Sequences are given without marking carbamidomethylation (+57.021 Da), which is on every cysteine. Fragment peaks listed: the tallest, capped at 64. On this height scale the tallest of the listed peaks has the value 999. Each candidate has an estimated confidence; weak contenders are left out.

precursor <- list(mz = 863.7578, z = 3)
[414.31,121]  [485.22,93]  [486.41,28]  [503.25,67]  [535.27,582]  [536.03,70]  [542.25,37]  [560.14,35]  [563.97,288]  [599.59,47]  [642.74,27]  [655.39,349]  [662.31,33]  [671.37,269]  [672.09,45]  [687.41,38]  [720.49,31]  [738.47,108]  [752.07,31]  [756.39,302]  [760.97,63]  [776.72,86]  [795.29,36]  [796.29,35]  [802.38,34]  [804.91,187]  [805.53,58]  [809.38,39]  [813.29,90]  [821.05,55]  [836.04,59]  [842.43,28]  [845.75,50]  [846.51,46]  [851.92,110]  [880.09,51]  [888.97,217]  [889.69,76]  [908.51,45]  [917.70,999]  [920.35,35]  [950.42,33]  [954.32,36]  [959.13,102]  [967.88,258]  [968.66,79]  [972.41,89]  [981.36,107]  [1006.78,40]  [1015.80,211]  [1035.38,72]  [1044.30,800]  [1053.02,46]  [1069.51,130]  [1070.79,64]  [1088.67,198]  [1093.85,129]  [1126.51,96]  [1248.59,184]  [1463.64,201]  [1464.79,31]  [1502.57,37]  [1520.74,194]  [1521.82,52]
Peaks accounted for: y4 (414.31); y5 +A (485.22); y6 +G (542.25); y7 +P[+15.9949] (655.39); y8 +F (802.38); y10 +P[+15.9949]G (972.41); y11 +P (1069.51); y11++ (535.27); y12 +G (1126.51); y12++ (563.97); y14++ +SA (642.74); y15++ +G (671.37); y17++ +PI (776.72); y18++ +G (804.91); y20++ +PA (888.97); y21++ +G (917.70); y24++ +GPV (1044.30); y25++ +V (1093.85); b6 (503.25); b7 +G (560.14); b9 +PV (756.39); b10 +G (813.29); b12 +PA (981.36); b15 +GPI (1248.59); b18 +GSA (1463.64); b19 +G (1520.74); b19++ (760.97); b20++ +P (809.38); b23++ +P[+15.9949]GF (967.88); b25++ +P[+15.9949]G (1053.02); b26++ +A (1088.67); y9-NH3 (842.43); y15-H2O++ (662.31); y21-H2O++ (908.51); b10-H2O (795.29); b23-H2O++ (959.13); y23++ or b24-H2O++ (1015.80); y5 isotope (486.41); b18 isotope (1464.79); b19 isotope (1521.82)
Best hit: GSDGSVGPVGPAGPIGSAGPP[+15.9949]GFP[+15.9949]GAP[+15.9949]GPK
Confidence in the match: 0.50
Competing matches: GSDGSVGPVGPAGPIGSAGPP[+15.9949]GFP[+15.9949]GAPGP[+15.9949]K (prob. 0.50)
Protein: Collagen alpha-2(I) chain (COL1A2, P08123)
Observed mass: 2588.252 Da

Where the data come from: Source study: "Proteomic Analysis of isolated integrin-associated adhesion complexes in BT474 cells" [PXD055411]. Material from Homo sapiens was analysed. Recorded for this sample: strain: BT474; material: isolated integrin-associated adhesion complexes. The mass spectrometer used for acquisition was LTQ FT. Fragment m/z values are accurate only to about 0.5.